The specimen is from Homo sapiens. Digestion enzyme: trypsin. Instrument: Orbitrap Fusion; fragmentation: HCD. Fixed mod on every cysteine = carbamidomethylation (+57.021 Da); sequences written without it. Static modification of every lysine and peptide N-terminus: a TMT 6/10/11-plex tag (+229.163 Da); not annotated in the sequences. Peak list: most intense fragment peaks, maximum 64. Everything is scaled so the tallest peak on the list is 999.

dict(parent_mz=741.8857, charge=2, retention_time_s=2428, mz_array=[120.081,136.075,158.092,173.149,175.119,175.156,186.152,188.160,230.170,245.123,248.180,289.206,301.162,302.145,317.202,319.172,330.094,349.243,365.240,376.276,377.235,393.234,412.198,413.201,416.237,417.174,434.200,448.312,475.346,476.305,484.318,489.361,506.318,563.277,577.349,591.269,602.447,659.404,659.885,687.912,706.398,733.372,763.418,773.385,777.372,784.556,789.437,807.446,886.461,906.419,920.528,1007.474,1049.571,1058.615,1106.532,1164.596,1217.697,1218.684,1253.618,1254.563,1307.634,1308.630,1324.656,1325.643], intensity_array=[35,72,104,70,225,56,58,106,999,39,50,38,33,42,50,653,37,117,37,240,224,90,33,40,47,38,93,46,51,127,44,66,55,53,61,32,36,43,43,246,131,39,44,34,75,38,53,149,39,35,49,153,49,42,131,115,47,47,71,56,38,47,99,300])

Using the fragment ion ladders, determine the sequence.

The precursor has m/z 741.8857 and charge 2+, which gives a neutral mass of 1481.757 Da.

y series (read from the C-terminus; start 19.018, water plus a proton):
y1 175.119: +156.101 = R
y3 319.172: +144.053 = a mass that would fit G + S
y4 434.200: +115.028 = D
y? 777.372: +343.172 = a gap, left open
y? 906.419: +129.047 = E
y? 1007.474: +101.055 = T
y? 1106.532: +99.058 = V
Delta mass, final y ion to intact peptide (MH+): 376.23 = F with the terminal +229.16

The b ions, taken from the N-terminus, build up from a proton (1.007):
b1 377.235: +376.228 = F with the terminal +229.16
b2 476.305: +99.070 = V
b3 577.349: +101.044 = T
b4 706.398: +129.049 = E
b5 807.446: +101.048 = T
b6 920.528: +113.082 = L/I
b7 1049.571: +129.043 = E
b8 1164.596: +115.025 = D
The last b ion falls 300.16 short of MH+ minus water, which corresponds to a gap, left open

Partial sequence: FVTETLED[144.053 Da]R. Leu and Ile weigh the same, so both are written L.

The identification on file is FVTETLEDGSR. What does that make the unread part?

- GS: calculated 144.053, observed 144.053
The whole peptide comes to 1481.756 Da, against 1481.757 measured.

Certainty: 99%
Peak assignments: 120.081 -> Imm-F, 158.092 -> y1-NH3, 175.119 -> y1, 230.170 -> whole tag, 245.123 -> y2-NH3, 301.162 -> y3-H2O, 302.145 -> y3-NH3, 319.172 -> y3, 349.243 -> a1, 377.235 -> b1, 417.174 -> y4-NH3, 434.200 -> y4, 448.312 -> a2, 476.305 -> b2, 577.349 -> b3, 706.398 -> b4, 733.372 -> precursor-NH3^2+, 777.372 -> y7, 789.437 -> b5-H2O, 807.446 -> b5, 906.419 -> y8, 920.528 -> b6, 1007.474 -> y9, 1049.571 -> b7, 1106.532 -> y10, 1164.596 -> b8